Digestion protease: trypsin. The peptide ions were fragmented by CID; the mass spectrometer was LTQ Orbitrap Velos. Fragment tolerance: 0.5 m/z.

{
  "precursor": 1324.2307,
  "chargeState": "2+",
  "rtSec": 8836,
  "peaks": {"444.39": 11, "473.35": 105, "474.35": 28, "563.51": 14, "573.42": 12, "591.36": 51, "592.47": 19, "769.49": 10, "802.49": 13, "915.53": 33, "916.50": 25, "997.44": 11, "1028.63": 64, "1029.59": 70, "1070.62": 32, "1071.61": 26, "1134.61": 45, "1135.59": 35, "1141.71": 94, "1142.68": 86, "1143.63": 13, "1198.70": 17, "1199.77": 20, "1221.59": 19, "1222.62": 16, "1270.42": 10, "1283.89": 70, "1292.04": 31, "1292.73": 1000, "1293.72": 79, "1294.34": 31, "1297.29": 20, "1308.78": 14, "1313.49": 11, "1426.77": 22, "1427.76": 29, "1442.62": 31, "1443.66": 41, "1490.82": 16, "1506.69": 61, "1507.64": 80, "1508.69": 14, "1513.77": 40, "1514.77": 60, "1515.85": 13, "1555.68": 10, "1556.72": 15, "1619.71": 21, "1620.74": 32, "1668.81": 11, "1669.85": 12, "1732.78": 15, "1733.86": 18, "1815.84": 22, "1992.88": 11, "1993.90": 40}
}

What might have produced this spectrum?
(+229.16)-LTFPGGLLIGC(+125.05)SPGFM(+15.99)NVPK(+229.16) (prob. 99%)

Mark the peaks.
y2	473.35
b9	1141.71
b8	1028.63
y11	1506.69
b3	591.36
y8	1134.61
b12	1513.77
y8 iso1	1135.59
b7	915.53
y2 iso1	474.35
b7 iso1	916.50
b11	1426.77
y12	1619.71
b3 iso1	592.47
y9	1221.59
b10	1198.70
y9 iso1	1222.62
b6	802.49

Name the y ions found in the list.
y2, y8, y9, y11 and y12.